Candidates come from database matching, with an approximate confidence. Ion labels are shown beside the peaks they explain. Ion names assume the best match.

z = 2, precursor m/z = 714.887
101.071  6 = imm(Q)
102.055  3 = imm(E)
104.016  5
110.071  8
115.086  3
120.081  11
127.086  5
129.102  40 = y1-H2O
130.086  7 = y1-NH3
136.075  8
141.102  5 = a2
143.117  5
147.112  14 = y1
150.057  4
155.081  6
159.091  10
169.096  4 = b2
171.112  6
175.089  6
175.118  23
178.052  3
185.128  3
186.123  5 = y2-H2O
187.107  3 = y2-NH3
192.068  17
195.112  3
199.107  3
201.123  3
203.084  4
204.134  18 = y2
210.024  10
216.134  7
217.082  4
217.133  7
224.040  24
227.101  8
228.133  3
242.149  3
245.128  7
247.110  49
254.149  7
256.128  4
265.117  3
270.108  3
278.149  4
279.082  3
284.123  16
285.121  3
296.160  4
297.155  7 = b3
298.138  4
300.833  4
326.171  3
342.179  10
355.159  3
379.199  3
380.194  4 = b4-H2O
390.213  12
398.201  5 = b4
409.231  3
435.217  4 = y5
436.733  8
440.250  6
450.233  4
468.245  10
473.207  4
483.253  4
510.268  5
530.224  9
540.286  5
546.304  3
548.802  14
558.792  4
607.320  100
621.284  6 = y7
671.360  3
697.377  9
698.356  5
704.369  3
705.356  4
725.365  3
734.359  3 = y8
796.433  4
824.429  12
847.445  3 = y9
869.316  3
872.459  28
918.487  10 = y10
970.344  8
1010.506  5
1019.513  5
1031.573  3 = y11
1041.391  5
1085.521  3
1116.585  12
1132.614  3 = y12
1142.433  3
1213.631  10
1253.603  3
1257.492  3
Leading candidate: PAQTIALIGESGSGK (confidence 90%)
Modifications: none
Elemental formula: C61H105N17O22
Calculated mass: 1427.7620 Da
Share of listed intensity explained: 19%
Order not fixed by the main ion series: P1-A2, G9-E10, S11-S13
Probably co-isolated: SKPPFPASAGVWGK, 2+, precursor 714.89. Ions: b2 216.13, y3 390.21, y5 546.30, y7 704.37, y9 872.46, y11 1116.59, y12 1213.63

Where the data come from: Digestion enzyme: trypsin. These spectra were measured on Q Exactive HF.